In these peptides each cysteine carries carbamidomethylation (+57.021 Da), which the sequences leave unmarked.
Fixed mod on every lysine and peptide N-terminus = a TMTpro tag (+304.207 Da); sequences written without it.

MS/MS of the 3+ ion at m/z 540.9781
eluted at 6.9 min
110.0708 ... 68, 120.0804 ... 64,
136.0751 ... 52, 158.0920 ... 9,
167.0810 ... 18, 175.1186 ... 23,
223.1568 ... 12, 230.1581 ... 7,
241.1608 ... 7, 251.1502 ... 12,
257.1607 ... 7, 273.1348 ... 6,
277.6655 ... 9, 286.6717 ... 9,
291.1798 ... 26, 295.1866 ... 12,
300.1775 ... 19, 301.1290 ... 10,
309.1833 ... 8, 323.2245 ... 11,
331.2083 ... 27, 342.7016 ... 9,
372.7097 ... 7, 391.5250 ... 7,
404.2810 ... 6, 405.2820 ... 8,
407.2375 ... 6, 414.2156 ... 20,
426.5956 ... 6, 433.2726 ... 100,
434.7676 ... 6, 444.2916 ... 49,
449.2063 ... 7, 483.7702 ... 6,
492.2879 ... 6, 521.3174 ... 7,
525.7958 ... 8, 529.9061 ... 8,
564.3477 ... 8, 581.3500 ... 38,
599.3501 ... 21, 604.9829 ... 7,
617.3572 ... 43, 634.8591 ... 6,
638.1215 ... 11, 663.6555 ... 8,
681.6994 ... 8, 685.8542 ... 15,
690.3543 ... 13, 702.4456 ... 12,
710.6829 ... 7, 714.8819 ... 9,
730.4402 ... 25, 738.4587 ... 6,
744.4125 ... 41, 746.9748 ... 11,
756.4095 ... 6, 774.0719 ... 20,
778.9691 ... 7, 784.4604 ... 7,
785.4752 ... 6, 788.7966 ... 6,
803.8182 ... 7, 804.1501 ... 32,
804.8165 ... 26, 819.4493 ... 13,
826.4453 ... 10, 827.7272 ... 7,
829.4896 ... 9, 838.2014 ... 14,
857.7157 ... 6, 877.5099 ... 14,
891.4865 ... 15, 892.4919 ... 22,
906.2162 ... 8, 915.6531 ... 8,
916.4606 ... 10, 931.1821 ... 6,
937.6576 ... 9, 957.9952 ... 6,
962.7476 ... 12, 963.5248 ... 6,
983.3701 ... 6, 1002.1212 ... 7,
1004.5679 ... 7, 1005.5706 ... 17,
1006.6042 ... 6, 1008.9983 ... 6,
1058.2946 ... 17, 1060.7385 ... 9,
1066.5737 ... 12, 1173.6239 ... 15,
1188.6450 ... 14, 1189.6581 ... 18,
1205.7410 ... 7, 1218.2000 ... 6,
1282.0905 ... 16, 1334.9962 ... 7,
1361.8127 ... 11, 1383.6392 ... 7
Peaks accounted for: b1 at 433.2726, imm H at 110.0708, imm F at 120.0804, imm Y at 136.0751, y4 at 444.2916, b3 at 617.3572, y6 at 744.4125, y5 at 581.3500, y3 at 331.2083, y5^2 at 291.1798, b4 at 730.4402, y1 at 175.1186, b3-18 at 599.3501, YHL internal at 414.2156, y10 13C at 1189.6581, y7 at 891.4865, b5 at 877.5099, y10 at 1188.6450, HL-28 internal at 223.1568, HL internal at 251.1502, a4 at 702.4456, YH internal at 301.1290, y1-17 at 158.0920, a1 at 405.2820, y6^2 at 372.7097, y2-17 at 257.1607, y8 at 1004.5679, HLGV internal at 407.2375, YH-28 internal at 273.1348
Sequences that fit:
1) QPSLFYHLGVR, 99%
Modifications: only the fixed ones; Theoretical neutral mass: 1619.9109 Da; Error: +1.0 ppm; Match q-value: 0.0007; Stretches of unproven order: P2-S3, G9-V10

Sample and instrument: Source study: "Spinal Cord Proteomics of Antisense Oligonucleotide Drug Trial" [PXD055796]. The analysed material came from Homo sapiens. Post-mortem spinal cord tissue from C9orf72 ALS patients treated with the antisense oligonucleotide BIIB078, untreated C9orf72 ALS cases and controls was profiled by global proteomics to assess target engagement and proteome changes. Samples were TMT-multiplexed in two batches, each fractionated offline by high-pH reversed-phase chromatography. Recorded for this sample: run type: fraction series; material: spinal cord tissue; extract: high-pH reversed-phase peptide fraction; fraction: 23. Enzyme used for proteolysis: trypsin. Spectra were acquired by HCD fragmentation; the instrument was Orbitrap Astral.